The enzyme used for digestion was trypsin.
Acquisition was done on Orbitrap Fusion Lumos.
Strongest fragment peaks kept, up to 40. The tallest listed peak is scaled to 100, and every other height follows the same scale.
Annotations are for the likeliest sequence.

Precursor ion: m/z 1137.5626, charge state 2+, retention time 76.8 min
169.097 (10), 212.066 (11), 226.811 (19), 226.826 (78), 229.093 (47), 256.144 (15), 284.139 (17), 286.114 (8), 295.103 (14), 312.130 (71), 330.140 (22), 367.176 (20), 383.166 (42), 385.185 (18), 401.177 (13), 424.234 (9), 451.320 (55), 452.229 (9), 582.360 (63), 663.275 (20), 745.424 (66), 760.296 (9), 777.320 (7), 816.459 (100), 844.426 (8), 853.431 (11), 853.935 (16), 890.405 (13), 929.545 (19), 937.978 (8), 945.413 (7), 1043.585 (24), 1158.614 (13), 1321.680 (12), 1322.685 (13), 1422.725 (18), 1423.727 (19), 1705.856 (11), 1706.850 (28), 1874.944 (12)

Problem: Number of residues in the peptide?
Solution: Residues: 17.

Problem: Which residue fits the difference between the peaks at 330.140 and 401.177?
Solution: Between the peaks lies a gap of 71.037, matching alanine (A), for which the residue mass is 71.037.

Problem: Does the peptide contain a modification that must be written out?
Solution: Modified: yes (a TMTpro tag on K17).

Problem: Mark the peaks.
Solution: 451.32 y1 +K[TMTpro], 582.36 y2 +M, 745.42 y3 +Y, 816.46 y4 +A, 929.55 y5 +I, 1043.59 y6 +N, 1158.61 y7 +D, 1321.68 y8 +Y, 1422.73 y9 +T, 1705.86 y11 +PW, 853.43 y11++, 229.09 b2 +NN, 330.14 b3 +T, 401.18 b4 +A, 844.43 y11-H2O++, 212.07 b2-NH3, 312.13 b3-H2O, 383.17 b4-H2O, 169.10 AP internal, 256.14 PW-CO internal, 284.14 PW internal, 367.18 PWT-H2O internal, 385.19 PWT internal, 452.23 PAPW internal, 663.28 PWTYD internal, 777.32 PWTYDN internal, 853.94 y11++ isotope, 1322.69 y8 isotope, 1423.73 y9 isotope

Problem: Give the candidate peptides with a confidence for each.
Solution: NNTAPAPWTYDNIAYMK[TMTpro]
Probability correct: 99%

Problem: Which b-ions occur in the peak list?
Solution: b2, b3 and b4.

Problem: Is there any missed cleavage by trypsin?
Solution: Missed cleavages: none.